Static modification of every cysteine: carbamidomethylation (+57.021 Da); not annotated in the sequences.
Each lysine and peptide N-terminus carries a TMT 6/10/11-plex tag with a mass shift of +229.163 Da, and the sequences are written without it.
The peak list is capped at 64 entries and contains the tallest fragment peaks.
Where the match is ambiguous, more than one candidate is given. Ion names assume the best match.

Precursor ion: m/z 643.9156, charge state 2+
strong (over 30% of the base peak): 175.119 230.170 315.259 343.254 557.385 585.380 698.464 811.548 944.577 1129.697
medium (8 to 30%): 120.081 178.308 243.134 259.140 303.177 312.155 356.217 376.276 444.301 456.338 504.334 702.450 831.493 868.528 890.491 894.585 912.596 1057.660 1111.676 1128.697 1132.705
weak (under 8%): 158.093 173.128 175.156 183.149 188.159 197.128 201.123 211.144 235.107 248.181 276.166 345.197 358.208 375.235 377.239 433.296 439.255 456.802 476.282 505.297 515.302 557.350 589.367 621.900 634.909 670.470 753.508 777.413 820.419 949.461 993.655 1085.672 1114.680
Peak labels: 175.119 -> y1 +R; 276.166 -> y2 +T; 375.235 -> y3 +V; 476.282 -> y4 +T; 589.367 -> y5 +L; 702.450 -> y6 +L; 831.493 -> y7 +E; 944.577 -> y8 +L; 343.254 -> b1 +I; 456.338 -> b2 +L; 585.380 -> b3 +E; 698.464 -> b4 +L; 811.548 -> b5 +L; 912.596 -> b6 +T; 158.093 -> y1-17; 259.140 -> y2-17; 358.208 -> y3-17; 894.585 -> b6-18; 993.655 -> b7-18; 315.259 -> a1; 557.385 -> a3; 670.470 -> a4; 634.909 -> precursor-18^2+; 173.128 -> int(TV-28); 201.123 -> int(TV); 243.134 -> int(LE); 356.217 -> int(LEL); 230.170 -> whole tag
Interpretation: ILELLTVTR (confident, 99%)
Theoretical neutral mass: 1285.8172 Da | Intensity explained: 63% | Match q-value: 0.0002 | Observed mass: 1285.817 Da | Residues the ladder does not order: none

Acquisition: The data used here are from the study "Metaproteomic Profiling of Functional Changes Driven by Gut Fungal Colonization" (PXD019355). This one is from Mus musculus. Conditions of this sample: material: jejunal tissue. For digestion, trypsin was used. Instrument: Orbitrap Fusion Lumos, HCD.